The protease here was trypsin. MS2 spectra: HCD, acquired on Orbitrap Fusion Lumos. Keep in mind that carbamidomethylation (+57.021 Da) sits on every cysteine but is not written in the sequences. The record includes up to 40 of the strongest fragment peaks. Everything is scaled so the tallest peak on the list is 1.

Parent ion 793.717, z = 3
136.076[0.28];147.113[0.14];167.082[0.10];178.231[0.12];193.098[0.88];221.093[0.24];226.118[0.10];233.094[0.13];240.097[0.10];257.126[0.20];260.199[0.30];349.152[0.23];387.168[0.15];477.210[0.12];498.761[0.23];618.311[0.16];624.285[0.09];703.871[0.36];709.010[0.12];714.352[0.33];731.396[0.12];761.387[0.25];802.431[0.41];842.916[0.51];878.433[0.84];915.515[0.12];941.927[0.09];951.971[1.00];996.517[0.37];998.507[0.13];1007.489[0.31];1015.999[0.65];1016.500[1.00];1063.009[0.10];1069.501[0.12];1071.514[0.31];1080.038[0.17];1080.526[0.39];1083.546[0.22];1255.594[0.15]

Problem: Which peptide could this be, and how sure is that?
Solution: GYQQFAYDGRDYIALNEDLK (confidence 99%)

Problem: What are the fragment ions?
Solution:
147.113	y1
260.199	y2
618.311	y5
731.396	y6
802.431	y7
915.515	y8
703.871	y12++
761.387	y13++
842.916	y14++
878.433	y15++
951.971	y16++
1015.999	y17++
1080.038	y18++
221.093	b2
349.152	b3
477.210	b4
624.285	b5
1007.489	y17-NH3++
1071.514	y18-NH3++
193.098	a2
257.126	int QQ
136.076	Imm-Y
1016.500	y17++ M+1

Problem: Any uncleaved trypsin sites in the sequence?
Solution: 1 missed, following R10.

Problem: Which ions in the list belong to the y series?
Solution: y1, y2, y5, y6, y7, y8, y12, y13, y14, y15, y16, y17 and y18.